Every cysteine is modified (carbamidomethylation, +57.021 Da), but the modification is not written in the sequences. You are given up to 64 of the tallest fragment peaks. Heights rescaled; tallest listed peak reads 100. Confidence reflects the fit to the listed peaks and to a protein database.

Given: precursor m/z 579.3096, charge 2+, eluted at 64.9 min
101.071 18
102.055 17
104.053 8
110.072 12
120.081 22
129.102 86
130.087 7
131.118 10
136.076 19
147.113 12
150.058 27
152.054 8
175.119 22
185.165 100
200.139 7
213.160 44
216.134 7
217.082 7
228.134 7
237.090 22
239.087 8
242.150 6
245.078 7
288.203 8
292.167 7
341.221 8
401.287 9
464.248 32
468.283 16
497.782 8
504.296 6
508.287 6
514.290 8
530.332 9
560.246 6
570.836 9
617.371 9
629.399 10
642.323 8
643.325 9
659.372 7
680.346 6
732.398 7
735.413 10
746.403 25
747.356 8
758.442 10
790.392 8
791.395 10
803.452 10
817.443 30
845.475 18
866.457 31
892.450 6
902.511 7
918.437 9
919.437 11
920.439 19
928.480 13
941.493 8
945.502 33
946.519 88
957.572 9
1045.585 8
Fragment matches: y1 +R 175.119, y2 +L 288.203, y4 +YG 508.287, y6 +NL 735.413, y7 +M 866.457, y8++ +K 497.782, b2 +YK 292.167, Imm-M 104.053, Imm-Y 136.076
Suggested sequence: YKMNLYGLR
ID confidence: 90%
Modifications: none
Elemental formula: C53H84N14O13S
Calculated mass: 1156.6063 Da
Matched intensity: 11%
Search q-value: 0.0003
Stretches of unproven order: N4-L5, Y6-G7
Likely interfering peptide: IVTSEEVIIR, 2+, precursor 579.84. Ions: b2 213.160, y3 401.287, y5 629.399, y6 758.442, y7 845.475, y8 946.519, y9 1045.585

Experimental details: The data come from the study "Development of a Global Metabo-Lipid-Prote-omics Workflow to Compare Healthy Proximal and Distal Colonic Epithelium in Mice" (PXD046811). Organism: Mus musculus. Recorded for this sample: genotype: wild type; health: healthy. The proteins were cleaved with trypsin. Measured on Q Exactive HF-X (HCD).